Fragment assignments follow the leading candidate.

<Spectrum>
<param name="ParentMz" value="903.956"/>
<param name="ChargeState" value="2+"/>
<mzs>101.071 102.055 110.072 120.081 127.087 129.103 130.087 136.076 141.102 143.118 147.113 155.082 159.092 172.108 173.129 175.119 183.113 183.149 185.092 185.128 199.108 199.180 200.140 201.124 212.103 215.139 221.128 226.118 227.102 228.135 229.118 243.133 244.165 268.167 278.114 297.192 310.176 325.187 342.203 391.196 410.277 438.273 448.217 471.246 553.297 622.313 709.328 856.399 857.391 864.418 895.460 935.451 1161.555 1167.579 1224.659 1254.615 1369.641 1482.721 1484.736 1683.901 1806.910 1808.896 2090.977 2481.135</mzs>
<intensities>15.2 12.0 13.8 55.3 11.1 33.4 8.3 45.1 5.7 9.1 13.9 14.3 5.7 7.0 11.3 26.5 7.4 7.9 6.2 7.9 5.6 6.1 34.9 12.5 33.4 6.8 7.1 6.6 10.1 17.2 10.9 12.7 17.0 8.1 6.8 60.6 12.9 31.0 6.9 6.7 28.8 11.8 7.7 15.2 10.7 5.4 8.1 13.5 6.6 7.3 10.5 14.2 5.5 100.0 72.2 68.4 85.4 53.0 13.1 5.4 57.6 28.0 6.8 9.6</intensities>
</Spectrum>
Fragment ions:
175.119: y1 +R
448.217: y4 +SAD
709.328: y6 +NF
856.399: y7 +F
1167.579: y10 +PTI
1254.615: y11 +S
1369.641: y12 +D
1482.721: y13 +L
155.082: b2 +GP
212.103: b3 +G
325.187: b4 +L
438.273: b5 +L
553.297: b6 +D
127.087: a2
297.192: a4
410.277: a5
1806.910: precursor
185.092: int SP
199.108: int PT
201.124: int LD-CO
215.139: int TI
229.118: int LD
268.167: int PGL
342.203: int LLD
120.081: immonium F
Peptide: GPGLLDSPTIFNFSADR
Confidence: very strong
Runners-up: none found
Calculated mass: 1805.8948 Da
Bonds covered: 10 of 16
Neutral mass: 1805.897 Da
Residues the ladder does not order: G1-P2, P8-I10, N12-F13, S14-D16

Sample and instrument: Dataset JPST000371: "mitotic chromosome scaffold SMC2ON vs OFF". The analysed material came from Gallus gallus. Proteins were proteolysed with trypsin. Instrument: LTQ Orbitrap Velos.